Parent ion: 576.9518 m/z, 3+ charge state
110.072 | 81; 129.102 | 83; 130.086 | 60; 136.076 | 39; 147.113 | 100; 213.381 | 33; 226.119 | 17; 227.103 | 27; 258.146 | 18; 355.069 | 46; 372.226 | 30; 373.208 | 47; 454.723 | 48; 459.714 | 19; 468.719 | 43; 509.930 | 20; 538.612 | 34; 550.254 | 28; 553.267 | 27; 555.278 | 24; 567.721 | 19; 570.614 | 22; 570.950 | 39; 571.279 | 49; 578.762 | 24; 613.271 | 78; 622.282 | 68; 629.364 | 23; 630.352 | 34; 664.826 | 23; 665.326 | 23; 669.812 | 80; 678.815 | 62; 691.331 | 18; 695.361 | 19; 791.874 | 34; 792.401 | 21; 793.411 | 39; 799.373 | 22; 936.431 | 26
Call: DSHTRTTHYGSLPQ[+0.9840]K - 95%
Modified residues: deamidation on Q14 | Formula: C73H113N23O26 | Mass error: +6.3 ppm | Cleavages seen: 8 of 14 | Protein: Myelin basic protein (Mbp, P04370) | Organism: Mus musculus | Measured neutral mass: 1727.834 Da
Fragment assignments: 110.072 [imm(H)], 129.102 [y(1)-H2O+], 130.086 [y(1)-NH3+], 136.076 [imm(Y)], 147.113 [y(1)+], 227.103 [int PQ[+0.9840]], 258.146 [y(2)-H2O+], 373.208 [y(3)+], 459.714 [b(8)-H2O++], 468.719 [b(8)++], 550.254 [b(9)++], 570.950 [prec-H2O+++], 571.279 [prec-NH3+++], 578.762 [b(10)++], 613.271 [b(11)-H2O++], 622.282 [b(11)++], 630.352 [y(6)+], 669.812 [b(12)-H2O++], 678.815 [b(12)++], 695.361 [y(12)++], 791.874 [b(14)++], 793.411 [y(7)+], 799.373 [b(7)+], 936.431 [b(8)+]

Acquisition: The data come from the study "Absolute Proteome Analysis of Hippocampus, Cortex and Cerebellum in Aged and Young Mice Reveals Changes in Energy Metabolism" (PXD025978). Biological source: Mus musculus. Recorded for this sample: strain: C57BL/10J; extract: SDS lysate, MED FASP LysC and trypsin digest. The peptides come from proteins digested with trypsin. For these measurements the instrument was Q Exactive HF and fragmentation was done by HCD.